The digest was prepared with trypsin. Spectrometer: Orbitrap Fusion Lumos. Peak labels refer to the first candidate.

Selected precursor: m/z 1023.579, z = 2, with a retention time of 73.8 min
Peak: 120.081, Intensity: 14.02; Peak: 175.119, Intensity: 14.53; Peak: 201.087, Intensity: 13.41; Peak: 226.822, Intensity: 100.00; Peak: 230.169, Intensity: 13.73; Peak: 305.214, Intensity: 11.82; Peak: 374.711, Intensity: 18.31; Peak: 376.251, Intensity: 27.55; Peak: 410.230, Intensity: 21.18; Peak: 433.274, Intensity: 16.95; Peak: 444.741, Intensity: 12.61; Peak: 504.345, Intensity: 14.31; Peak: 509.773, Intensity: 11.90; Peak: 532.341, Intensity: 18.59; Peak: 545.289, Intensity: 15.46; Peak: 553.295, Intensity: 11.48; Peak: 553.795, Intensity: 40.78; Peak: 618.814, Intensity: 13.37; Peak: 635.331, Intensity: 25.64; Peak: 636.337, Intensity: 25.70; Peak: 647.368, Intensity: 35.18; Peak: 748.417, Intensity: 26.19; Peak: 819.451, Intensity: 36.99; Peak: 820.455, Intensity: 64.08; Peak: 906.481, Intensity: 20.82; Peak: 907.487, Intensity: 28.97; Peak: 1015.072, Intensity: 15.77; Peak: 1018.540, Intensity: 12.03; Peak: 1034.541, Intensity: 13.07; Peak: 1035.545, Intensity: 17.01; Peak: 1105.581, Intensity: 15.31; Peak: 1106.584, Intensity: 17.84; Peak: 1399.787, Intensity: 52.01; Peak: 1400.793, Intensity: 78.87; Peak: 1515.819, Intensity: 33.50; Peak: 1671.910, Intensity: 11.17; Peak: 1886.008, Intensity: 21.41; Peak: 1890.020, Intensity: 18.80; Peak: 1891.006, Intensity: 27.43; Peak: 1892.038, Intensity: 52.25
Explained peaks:
y1: 175.119
intact tag: 305.214
b1: 376.251
b2: 433.274
a3: 504.345
b3: 532.341
b4: 647.368
p-NH3²⁺: 1015.072
b9: 1018.540
y15: 1399.787
y15 M+1: 1400.793
Peptide candidates:
- [+304.2071]-AGVN[+0.9840]GGSGIALTGSPITLR | 0.90
Modified residues: a TMTpro tag on the N-terminus and deamidation on N4; Formula: C82[13C]7H153N23[15N]2O29; Theoretical neutral mass: 2045.1442 Da; Matched intensity: 29%; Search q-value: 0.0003; Measured neutral mass: 2045.143 Da